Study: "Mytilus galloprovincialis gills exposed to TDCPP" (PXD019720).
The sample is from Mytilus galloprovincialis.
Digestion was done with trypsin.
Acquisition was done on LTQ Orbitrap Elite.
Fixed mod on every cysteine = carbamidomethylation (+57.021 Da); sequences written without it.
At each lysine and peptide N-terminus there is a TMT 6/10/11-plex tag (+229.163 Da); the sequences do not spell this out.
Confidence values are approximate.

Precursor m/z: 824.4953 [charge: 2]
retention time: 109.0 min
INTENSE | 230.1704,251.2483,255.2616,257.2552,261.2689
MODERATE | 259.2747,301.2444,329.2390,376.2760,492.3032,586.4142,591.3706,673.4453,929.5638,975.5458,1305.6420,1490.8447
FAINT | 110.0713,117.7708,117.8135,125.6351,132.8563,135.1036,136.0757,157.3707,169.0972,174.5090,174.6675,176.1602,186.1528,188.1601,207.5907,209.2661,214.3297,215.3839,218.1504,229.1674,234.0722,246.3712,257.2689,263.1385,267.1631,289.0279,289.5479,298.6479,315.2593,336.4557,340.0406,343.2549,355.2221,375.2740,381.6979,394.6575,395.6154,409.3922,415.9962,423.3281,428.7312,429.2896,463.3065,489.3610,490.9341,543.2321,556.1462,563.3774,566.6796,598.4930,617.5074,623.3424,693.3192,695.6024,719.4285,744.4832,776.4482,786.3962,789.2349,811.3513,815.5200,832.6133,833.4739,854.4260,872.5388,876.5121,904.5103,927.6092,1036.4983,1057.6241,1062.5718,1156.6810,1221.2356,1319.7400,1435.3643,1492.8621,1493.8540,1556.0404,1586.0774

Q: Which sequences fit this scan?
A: VYVQGGAASPLK
Probability: 99%
Lower-ranked matches: n/a

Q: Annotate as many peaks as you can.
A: 136.0757: immonium Y, 230.1704: intact tag, 301.2444: a1, 329.2390: b1, 376.2760: y1, 489.3610: y2, 492.3032: b2, 563.3774: a3, 586.4142: y3, 591.3706: b3, 673.4453: y4, 719.4285: b4, 744.4832: y5, 776.4482: b5, 815.5200: y6, 833.4739: b6, 872.5388: y7, 876.5121: a7, 904.5103: b7, 929.5638: y8, 975.5458: b8, 1057.6241: y9, 1062.5718: b9, 1156.6810: y10

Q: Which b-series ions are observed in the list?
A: b1, b2, b3, b4, b5, b6, b7, b8 and b9.

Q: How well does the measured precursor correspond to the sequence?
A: Theoretical m/z 824.4953; mass error -0.1 ppm.